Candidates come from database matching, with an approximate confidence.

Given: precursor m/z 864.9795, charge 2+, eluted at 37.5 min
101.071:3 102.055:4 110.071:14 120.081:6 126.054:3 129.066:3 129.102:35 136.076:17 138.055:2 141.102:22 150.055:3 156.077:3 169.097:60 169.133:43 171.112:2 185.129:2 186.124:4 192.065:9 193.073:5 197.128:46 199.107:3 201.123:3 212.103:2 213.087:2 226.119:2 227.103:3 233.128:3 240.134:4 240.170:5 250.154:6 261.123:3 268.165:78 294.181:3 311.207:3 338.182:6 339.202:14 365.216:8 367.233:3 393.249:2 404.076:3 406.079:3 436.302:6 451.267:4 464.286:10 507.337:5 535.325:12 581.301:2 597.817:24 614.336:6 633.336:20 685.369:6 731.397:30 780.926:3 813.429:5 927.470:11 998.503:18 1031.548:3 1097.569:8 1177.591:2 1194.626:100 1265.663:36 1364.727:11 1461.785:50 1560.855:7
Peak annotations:
mz,ion
338.182,y2
451.267,y3
614.336,y4
685.369,y5
813.429,y6
927.470,y7
998.503,y8
1097.569,y9
1194.626,y10
597.817,y10^2
1265.663,y11
633.336,y11^2
1364.727,y12
1461.785,y13
731.397,y13^2
1560.855,y14
780.926,y14^2
169.097,b2
268.165,b3
365.216,b4
464.286,b5
535.325,b6
1177.591,y10-NH3
250.154,b3-H2O
141.102,a2
240.170,a3
169.133,internal PV-CO
171.112,internal VA
197.128,internal PV
294.181,internal PVP
339.202,internal APVA
367.233,internal VPVA
393.249,internal PVPV
581.301,internal PVANQA
101.071,immonium Q
136.076,immonium Y
Peptide: APVPVAPVANQAYIRY
Probability correct: 99%
Modifications: none; Molecular formula: C81H125N21O21; Cleavages seen: 13 of 15; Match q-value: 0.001; From protein: Larval cuticle protein A2B-like (LOC103516677, A0A1S3DFD7); Location: 127-142; Organism: Diaphorina citri; Neutral mass: 1727.944 Da; Stretches of unproven order: A1-P2, R15-Y16

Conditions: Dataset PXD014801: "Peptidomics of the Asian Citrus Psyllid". The material is from Diaphorina citri. Digestion enzyme: none used. Measurements were performed with Orbitrap Fusion Lumos as the instrument.